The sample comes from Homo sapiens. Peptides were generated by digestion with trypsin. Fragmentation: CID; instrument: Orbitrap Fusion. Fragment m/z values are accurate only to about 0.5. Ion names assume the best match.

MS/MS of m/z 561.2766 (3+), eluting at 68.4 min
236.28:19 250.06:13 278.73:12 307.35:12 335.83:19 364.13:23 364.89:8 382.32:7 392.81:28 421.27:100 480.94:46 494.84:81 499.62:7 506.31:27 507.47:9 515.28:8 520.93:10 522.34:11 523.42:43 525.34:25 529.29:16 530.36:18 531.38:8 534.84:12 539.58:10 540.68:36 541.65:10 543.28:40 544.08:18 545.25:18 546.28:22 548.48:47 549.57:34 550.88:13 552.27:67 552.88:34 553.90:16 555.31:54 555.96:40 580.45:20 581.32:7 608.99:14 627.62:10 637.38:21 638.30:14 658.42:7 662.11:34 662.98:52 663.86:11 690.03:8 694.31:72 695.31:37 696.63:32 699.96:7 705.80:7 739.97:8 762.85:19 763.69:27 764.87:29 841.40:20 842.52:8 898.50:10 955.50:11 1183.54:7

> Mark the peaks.
421.27 -> y9^2+ or b7^2+; 494.84 -> b8^2+; 694.31 -> y8; 555.31 -> prec-H2O^3+; 523.42 -> y5 or b9^2+; 695.31 -> y8 isotope; 392.81 -> b6^2+; 506.31 -> y5-NH3; 364.13 -> b5^2+; 637.38 -> y7; 580.45 -> y6 or b11^2+; 841.40 -> y9 or b7; 335.83 -> b4^2+; 608.99 -> b12^2+; 278.73 -> b2^2+; 307.35 -> b3^2+; 955.50 -> y11; 898.50 -> y10; 507.47 -> y5-NH3 isotope; 1183.54 -> y15

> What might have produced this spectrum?
(tmtpro)-H(cam)GGGGGGFGGGGFGSR
Match probability: 0.85
Other possibilities: nothing close

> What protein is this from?
Keratin, type II cytoskeletal 2 epidermal (KRT2, P35908), residues 46 to 61.